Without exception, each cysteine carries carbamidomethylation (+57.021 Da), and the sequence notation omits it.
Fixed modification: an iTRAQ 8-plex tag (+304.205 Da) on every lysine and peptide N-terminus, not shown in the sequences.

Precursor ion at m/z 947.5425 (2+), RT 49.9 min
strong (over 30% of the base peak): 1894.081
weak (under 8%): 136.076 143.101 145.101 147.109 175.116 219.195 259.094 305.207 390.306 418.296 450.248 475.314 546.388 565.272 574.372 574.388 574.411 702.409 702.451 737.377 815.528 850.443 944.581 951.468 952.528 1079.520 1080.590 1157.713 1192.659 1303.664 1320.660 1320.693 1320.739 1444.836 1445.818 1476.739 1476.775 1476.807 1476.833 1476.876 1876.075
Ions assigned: 175.12: y1, 390.31: a1, 418.30: b1, 450.25: y3, 475.31: b2, 546.39: a3, 565.27: y4, 574.39: b3, 702.45: b4, 815.53: b5, 850.44: y7, 1157.71: b8, 1303.66: y11-NH3, 1320.69: y11, 1444.84: b11, 1476.78: y13
Possible identities: {"LGVQLQTIATDFQR": "99%"}
PTMs: only the fixed ones | Molecular formula: C77[13C]7H140N23[15N]O25 | Theoretical neutral mass: 1893.0627 Da | Matched intensity: 23% | Bond coverage: 10 of 13 | Taxon: Arachis hypogaea

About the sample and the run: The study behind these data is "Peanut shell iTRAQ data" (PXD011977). Derived from Arachis hypogaea. Conditions of this sample: run type: fraction series; material: shell; extract: high-pH reversed-phase peptide fraction; itraq channels: mixed treatment conditions. enzyme=trypsin. The instrument used was TripleTOF 5600.